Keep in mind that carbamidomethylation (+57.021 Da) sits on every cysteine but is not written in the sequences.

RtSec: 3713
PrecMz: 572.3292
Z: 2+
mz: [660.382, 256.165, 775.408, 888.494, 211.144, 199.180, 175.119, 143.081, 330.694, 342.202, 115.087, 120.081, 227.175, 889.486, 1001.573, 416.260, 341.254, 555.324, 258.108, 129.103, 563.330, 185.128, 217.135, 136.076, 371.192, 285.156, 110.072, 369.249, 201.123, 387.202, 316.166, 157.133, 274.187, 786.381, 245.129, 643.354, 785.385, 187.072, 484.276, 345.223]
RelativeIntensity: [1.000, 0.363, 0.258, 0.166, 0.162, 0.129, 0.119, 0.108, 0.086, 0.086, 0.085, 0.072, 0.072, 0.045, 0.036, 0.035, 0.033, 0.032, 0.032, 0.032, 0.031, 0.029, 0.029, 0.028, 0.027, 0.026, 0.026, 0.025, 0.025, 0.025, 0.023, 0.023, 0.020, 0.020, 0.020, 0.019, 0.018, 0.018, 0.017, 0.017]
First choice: AALLDPFAAVR (confidence 99%)
Modified residues: none
Molecular formula: C53H86N14O14
Error: -0.8 ppm
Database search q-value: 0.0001
From protein: Dynein axonemal assembly factor 5 (Dnaaf5, B9EJR8)
Residues: 171-181
Protein's organism: Mus musculus
Neutral mass: 1142.644 Da
Residues whose order the peaks leave open: none
Peak assignments: 660.382 y6, 256.165 b3, 775.408 y7, 888.494 y8, 199.180 internal LL-CO, 175.119 y1, 143.081 b2, 330.694 y6 2+, 342.202 internal LLD, 115.087 a2, 120.081 imm. F, 227.175 internal LL, 1001.573 y9, 416.260 y4, 341.254 a4, 563.330 y5, 185.128 internal AL, 217.135 internal PF-CO, 369.249 b4, 387.202 internal PFAA, 316.166 internal PFA, 157.133 internal AL-CO, 274.187 y2, 245.129 internal PF, 643.354 y6-NH3, 484.276 b5, 345.223 y3

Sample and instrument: The sample originates from Mus musculus. Recorded for this sample: strain: E14 mouse embryonic stem cells; material: cell lysate; genotype: stable expression of human PADI4; extract: cyclic peptide pull-down. Cleavage enzyme: trypsin. For these measurements the instrument was Q Exactive and fragmentation was done by HCD.